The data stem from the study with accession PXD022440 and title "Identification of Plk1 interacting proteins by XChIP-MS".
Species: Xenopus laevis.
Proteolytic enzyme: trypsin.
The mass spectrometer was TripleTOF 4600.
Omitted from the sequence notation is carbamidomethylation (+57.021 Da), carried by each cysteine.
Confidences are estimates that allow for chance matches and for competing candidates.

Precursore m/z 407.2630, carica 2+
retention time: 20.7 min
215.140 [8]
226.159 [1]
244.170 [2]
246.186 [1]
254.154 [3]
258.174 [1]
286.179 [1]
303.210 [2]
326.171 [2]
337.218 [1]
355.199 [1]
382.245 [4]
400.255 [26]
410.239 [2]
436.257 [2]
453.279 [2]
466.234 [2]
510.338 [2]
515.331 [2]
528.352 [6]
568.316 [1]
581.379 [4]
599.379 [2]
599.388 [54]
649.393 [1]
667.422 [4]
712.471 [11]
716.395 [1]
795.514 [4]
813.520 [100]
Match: TLAKPGVK
Confidence in the match: 99%
Theoretical neutral mass: 812.5120 Da | Backbone bonds with an ion: 6 of 7 | Measured neutral mass: 812.511 Da
Matched peaks: y2 at 246.19, y4 at 400.26, y5 at 528.35, y6 at 599.39, y7 at 712.47, b2 at 215.14, b3 at 286.18, b7 at 667.42, y4-H2O at 382.25, b7-H2O at 649.39, parent at 813.52